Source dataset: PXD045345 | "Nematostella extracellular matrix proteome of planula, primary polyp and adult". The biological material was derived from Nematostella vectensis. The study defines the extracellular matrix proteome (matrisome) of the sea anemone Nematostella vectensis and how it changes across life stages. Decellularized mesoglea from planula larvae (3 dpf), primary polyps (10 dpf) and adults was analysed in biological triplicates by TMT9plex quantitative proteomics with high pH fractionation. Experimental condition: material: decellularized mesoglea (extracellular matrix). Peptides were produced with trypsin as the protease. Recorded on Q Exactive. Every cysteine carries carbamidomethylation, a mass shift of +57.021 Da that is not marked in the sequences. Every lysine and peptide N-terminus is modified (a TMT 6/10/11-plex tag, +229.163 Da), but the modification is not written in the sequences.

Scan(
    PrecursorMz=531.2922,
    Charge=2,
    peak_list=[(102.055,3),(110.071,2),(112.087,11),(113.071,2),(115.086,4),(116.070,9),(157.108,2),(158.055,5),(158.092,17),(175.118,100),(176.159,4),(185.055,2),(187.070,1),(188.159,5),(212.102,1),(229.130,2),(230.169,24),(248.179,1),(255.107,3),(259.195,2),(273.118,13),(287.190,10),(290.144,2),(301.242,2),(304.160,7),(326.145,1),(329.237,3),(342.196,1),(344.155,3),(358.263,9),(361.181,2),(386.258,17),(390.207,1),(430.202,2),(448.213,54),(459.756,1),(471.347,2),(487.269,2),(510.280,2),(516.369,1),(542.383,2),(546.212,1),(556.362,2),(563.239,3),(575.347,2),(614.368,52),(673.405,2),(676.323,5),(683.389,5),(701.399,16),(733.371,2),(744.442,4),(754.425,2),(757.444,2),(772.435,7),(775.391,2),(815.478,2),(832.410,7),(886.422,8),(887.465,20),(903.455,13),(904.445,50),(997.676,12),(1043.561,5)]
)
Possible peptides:
1) GVLDSADR | almost certain
Elemental formula: C41[13C]4H77N12[15N]O16
Error: -1.6 ppm
Cleavages seen: 7 of 7
Residues whose order the peaks leave open: none
Fragment ions: y1 at 175.118, y4 at 448.213, b4 at 614.368, cleaved tag at 230.169, b7 at 887.465, b2 at 386.258, y1-NH3 at 158.092, b5 at 701.399, y2-NH3 at 273.118, immonium R-NH3 at 112.087, b1 at 287.190, a2 at 358.263, b6 at 772.435, b5-H2O at 683.389, y6 at 676.323, a6 at 744.442, y5 at 563.239, y3-NH3 at 344.155, y7 at 775.391, y4-H2O at 430.202, a3 at 471.347, a1 at 259.195, y1-H2O at 157.108, a5 at 673.405, y3 at 361.181, y2 at 290.144, b6-H2O at 754.425, y5-NH3 at 546.212, AD internal at 187.070